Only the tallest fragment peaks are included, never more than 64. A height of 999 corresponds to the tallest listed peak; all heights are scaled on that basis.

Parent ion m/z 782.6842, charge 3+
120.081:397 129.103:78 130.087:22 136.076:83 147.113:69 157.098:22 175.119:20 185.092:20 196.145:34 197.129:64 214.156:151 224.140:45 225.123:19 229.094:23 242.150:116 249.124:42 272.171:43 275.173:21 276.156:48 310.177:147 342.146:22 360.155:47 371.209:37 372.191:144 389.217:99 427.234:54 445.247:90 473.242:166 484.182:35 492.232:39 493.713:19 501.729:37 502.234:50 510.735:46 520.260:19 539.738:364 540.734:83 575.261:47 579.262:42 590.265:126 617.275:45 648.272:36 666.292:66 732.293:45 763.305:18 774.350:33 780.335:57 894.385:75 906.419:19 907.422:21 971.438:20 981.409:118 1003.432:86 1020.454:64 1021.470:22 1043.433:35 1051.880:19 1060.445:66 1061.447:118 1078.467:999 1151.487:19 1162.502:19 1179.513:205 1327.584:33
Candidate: QLFMSANNNFTPSNNSSSEEK
Probability: 0.99
Modifications: none | Calculated monoisotopic mass: 2345.0230 Da | Precursor error: +3.3 ppm | Matched intensity: 74% | Backbone bonds with an ion: 15 of 20 | From protein: Cell growth regulator with RING finger domain protein 1 (CGRRF1, Q99675) | Residues the ladder does not order: Q1-L2, S5-N8, S18-E19
Interpreted peaks:
m/z 1078.47: y10
m/z 120.08: imm F
m/z 539.74: y10^2
m/z 1179.51: y11
m/z 214.16: a2
m/z 372.19: b3-NH3
m/z 590.27: y11^2
m/z 1061.45: y10-NH3
m/z 981.41: y9
m/z 242.15: b2
m/z 389.22: b3
m/z 1003.43: b9-NH3
m/z 129.10: y1-H2O
m/z 894.39: y8
m/z 147.11: y1
m/z 1060.45: y10-H2O
m/z 666.29: y6
m/z 1020.45: b9
m/z 780.34: y7
m/z 276.16: y2
m/z 224.14: b2-H2O
m/z 579.26: y5
m/z 249.12: int(FT)
m/z 492.23: y4
m/z 371.21: b3-H2O
m/z 648.27: y6-H2O
m/z 774.35: b7-H2O
m/z 229.09: int(NN)
m/z 130.09: y1-NH3
m/z 157.10: int(PS-CO)
m/z 907.42: b8 13C
m/z 185.09: int(PS)
m/z 225.12: b2-NH3
m/z 520.26: b4
m/z 906.42: b8
m/z 1162.50: y11-NH3
m/z 763.31: y7-NH3

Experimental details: The sample derives from Homo sapiens. The proteins were cleaved with trypsin. The fragments were produced by HCD.